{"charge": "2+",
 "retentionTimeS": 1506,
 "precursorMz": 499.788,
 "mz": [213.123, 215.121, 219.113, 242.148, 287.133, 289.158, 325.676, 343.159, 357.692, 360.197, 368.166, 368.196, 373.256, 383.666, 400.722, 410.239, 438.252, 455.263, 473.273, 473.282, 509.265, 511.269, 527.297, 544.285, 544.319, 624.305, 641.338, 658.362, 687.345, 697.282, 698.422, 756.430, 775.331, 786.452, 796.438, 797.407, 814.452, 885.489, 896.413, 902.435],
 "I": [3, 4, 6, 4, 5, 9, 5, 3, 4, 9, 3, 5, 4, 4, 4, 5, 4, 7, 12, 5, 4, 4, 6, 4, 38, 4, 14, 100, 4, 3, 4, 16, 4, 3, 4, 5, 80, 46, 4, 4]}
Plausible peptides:
- LAGVNALANR (secure, 99%)
PTMs: none; Chemical formula: C42H75N15O13; Calculated monoisotopic mass: 997.5669 Da; Cleavages seen: 8 of 9; Observed mass: 997.561 Da; Specificity: one end was not made by the enzyme
What each peak is:
289.158	y2
360.197	y3
473.282	y4
544.319	y5
658.362	y6
814.452	y8
885.489	y9
242.148	b3
455.263	b5
527.297	y5-NH3
641.338	y6-NH3
509.265	b6-NH3

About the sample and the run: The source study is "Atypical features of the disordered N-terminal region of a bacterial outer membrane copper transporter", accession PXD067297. Origin (species): Caulobacter vibrioides NA1000. Sample details: strain: NA1000; medium: PYE. Protein cleavage by trypsin. Spectra from timsTOF Pro.